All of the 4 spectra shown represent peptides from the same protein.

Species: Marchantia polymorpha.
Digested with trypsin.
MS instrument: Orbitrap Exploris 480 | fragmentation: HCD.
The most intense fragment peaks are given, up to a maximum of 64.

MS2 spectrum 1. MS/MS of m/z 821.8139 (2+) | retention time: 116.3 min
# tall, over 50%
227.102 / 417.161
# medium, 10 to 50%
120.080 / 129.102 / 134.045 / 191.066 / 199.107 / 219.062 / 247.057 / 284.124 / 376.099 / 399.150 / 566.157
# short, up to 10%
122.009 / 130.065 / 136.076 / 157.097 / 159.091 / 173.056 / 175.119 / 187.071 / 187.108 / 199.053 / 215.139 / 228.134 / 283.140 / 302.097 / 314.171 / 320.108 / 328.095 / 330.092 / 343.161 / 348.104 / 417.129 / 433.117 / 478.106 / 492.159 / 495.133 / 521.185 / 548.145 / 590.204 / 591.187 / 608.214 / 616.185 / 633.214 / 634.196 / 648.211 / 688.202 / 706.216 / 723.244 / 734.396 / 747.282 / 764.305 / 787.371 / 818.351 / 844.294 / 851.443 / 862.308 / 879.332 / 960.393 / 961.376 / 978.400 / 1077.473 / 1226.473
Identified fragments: 134.045 (y1 +D); 191.066 (y2 +G); 320.108 (y3 +E); 417.161 (y4 +P); 566.157 (y5 +C(+45.99)); 157.097 (b2 +GV); 764.305 (b8); 879.332 (b9 +D); 978.400 (b10 +V); 1077.473 (b11 +V); 1226.473 (b12 +C(+45.99)); 173.056 (y2-18); 302.097 (y3-18); 399.150 (y4-18); 548.145 (y5-18); 283.140 (b4-18); 633.214 (b7-18); 634.196 (b7-17); 747.282 (b8-17); 862.308 (b9-17); 960.393 (b10-18); 961.376 (b10-17); 129.102 (a2); 187.071 (internal EG); 187.108 (internal VS); 199.107 (internal PE-28); 219.062 (internal C(+45.99)P-28); 227.102 (internal PE); 228.134 (internal NI); 247.057 (internal C(+45.99)P); 284.124 (internal PEG); 314.171 (internal DVV); 343.161 (internal NID); 376.099 (internal C(+45.99)PE); 433.117 (internal C(+45.99)PEG); 492.159 (internal C(+45.99)NID)
Possible sequences:
1. GVSGSC(+45.99)NIDVVC(+45.99)PEGD, probability 0.99

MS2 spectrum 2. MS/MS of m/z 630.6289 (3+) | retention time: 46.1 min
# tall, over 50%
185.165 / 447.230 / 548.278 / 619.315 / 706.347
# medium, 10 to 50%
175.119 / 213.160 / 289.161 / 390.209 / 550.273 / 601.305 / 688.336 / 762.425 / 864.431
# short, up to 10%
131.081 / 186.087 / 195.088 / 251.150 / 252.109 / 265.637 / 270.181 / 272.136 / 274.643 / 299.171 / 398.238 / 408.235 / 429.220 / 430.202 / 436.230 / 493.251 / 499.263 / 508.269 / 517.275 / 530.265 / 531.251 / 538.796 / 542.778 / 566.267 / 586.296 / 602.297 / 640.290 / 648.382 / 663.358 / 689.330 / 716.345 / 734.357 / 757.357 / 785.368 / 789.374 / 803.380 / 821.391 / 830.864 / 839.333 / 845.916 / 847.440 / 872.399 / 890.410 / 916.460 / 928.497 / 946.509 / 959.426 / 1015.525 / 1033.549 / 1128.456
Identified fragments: 175.119 (y1 +R); 289.161 (y2 +N); 390.209 (y3 +T); 447.230 (y4 +G); 548.278 (y5 +T); 274.643 (y5^2); 619.315 (y6 +A); 706.347 (y7 +S); 1128.456 (y11); 213.160 (b2 +VL); 270.181 (b3 +G); 398.238 (b4 +Q); 648.382 (b6 +LH); 762.425 (b8 +GG); 946.509 (b10 +PS); 1033.549 (b11 +S); 517.275 (b11^2); 272.136 (y2-17); 429.220 (y4-18); 430.202 (y4-17); 530.265 (y5-18); 531.251 (y5-17); 265.637 (y5-18^2); 601.305 (y6-18); 688.336 (y7-18); 839.333 (y8-18); 928.497 (b10-18); 1015.525 (b11-18); 508.269 (b11-18^2); 185.165 (a2); 186.087 (internal GQ); 195.088 (internal HG); 251.150 (internal LH); 252.109 (internal HGG); 299.171 (internal LGQ); 436.230 (internal GQLH)
Possible sequences:
1. VLGQLHGGPSSC(+47.98)SATGTNR, probability 0.90

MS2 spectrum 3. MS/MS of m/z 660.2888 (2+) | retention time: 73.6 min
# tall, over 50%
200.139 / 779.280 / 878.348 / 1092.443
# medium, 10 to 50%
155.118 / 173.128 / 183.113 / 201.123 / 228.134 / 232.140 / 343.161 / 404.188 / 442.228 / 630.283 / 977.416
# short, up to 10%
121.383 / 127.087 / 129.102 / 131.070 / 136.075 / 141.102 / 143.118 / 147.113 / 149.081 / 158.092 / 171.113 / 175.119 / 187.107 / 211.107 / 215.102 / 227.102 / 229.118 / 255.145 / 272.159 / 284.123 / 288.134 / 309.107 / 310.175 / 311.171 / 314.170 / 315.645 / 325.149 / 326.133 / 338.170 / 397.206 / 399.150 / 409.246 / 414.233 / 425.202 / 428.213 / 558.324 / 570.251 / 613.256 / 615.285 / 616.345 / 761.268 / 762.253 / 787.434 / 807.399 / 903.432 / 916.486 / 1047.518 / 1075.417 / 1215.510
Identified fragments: 175.119 (y1 +R); 232.140 (y2 +G); 404.188 (y4 +GD); 630.283 (y6 +PE); 315.645 (y6^2); 779.280 (y7 +C(+45.99)); 878.348 (y8 +V); 977.416 (y9 +V); 1092.443 (y10 +D); 228.134 (b2 +NI); 343.161 (b3 +D); 442.228 (b4 +V); 158.092 (y1-17); 613.256 (y6-17); 761.268 (y7-18); 762.253 (y7-17); 1075.417 (y10-17); 211.107 (b2-17); 325.149 (b3-18); 326.133 (b3-17); 425.202 (b4-17); 200.139 (a2); 414.233 (a4); 187.107 (internal DV-28); 201.123 (internal ID-28); 215.102 (internal DV); 227.102 (internal PE); 229.118 (internal ID); 284.123 (internal PEG); 314.170 (internal DVV); 399.150 (internal PEGD)
Possible sequences:
1. NIDVVC(+45.99)PEGDGR, probability 0.99

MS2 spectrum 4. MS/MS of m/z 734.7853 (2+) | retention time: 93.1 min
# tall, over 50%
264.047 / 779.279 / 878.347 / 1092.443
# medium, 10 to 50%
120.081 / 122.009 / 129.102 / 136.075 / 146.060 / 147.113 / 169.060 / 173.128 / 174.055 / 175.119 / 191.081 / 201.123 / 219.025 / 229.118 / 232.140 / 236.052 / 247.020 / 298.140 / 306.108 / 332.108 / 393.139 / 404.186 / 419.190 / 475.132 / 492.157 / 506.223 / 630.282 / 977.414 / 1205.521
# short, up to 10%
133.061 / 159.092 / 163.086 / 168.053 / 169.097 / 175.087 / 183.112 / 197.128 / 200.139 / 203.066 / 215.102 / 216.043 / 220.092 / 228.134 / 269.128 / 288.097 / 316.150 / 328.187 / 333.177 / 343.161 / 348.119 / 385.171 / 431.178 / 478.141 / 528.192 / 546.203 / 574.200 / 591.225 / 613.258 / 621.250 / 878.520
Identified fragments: 175.119 (y1 +R); 232.140 (y2 +G); 404.186 (y4 +GD); 630.282 (y6 +PE); 779.279 (y7 +C(+45.99)); 878.347 (y8 +V); 977.414 (y9 +V); 1092.443 (y10 +D); 1205.521 (y11 +I); 264.047 (b2 +C(+45.99)N); 492.157 (b4 +ID); 591.225 (b5 +V); 613.258 (y6-17); 247.020 (b2-17); 475.132 (b4-17); 574.200 (b5-17); 122.009 (a1); 236.052 (a2); 200.139 (internal NI-28); 201.123 (internal ID-28); 215.102 (internal DV); 228.134 (internal NI); 229.118 (internal ID); 328.187 (internal IDV); 343.161 (internal NID)
Possible sequences:
1. C(+45.99)NIDVVC(+45.99)PEGDGR, probability 0.99

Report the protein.
Protease 1 (P15636, Achromobacter lyticus).

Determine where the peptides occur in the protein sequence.
GVSGSCNIDVVCPEGD (206-221), CNIDVVCPEGDGR (211-223), NIDVVCPEGDGR (212-223), VLGQLHGGPSSCSATGTNR (410-428).

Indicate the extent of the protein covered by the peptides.
A total of 37 of 653 residues (6%).